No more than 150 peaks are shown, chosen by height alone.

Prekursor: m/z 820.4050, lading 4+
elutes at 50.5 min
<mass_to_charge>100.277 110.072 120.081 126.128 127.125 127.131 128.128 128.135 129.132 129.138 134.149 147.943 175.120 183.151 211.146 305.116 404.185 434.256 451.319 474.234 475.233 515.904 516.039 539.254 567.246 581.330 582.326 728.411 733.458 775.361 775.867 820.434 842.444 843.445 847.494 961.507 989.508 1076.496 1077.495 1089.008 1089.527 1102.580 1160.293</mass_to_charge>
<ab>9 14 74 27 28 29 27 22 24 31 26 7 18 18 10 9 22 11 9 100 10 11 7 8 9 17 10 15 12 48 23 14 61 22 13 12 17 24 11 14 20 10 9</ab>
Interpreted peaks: Imm-H = 110.072, Imm-F = 120.081, reporter ion = 126.128, reporter ion = 127.125, reporter ion = 127.131, reporter ion = 128.128, reporter ion = 128.135, reporter ion = 129.132, reporter ion = 129.138, reporter ion = 134.149, y1 = 175.120, LP-CO internal = 183.151, LP internal = 211.146, b1 = 434.256, y4 = 474.234, y4 13C = 475.233, b2 = 581.330, y13++ = 775.361, y13++ 13C = 775.867, b4 = 842.444, b4 13C = 843.445, a5 = 961.507, b5 = 989.508, y19++ = 1089.008, b6 = 1102.580
Proposed sequence: [+304.2071]-EFFNFLPLSSQDPAPIREC[+57.0215]HDPSDR
Certainty: very likely, 90%
Chemical formula: C139[13C]7H217N37[15N]2O45S
Precursor mass error: +3.7 ppm
Intensity explained: 76%
Organism: Mus musculus

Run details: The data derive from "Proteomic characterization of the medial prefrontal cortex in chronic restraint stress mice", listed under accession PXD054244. Species of origin: Mus musculus. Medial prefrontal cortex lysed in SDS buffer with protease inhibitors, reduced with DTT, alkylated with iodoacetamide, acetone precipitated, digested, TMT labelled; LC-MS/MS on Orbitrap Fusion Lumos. Experimental condition: material: medial prefrontal cortex. The digestion used trypsin. The mass spectrometer used for acquisition was Orbitrap Fusion Lumos.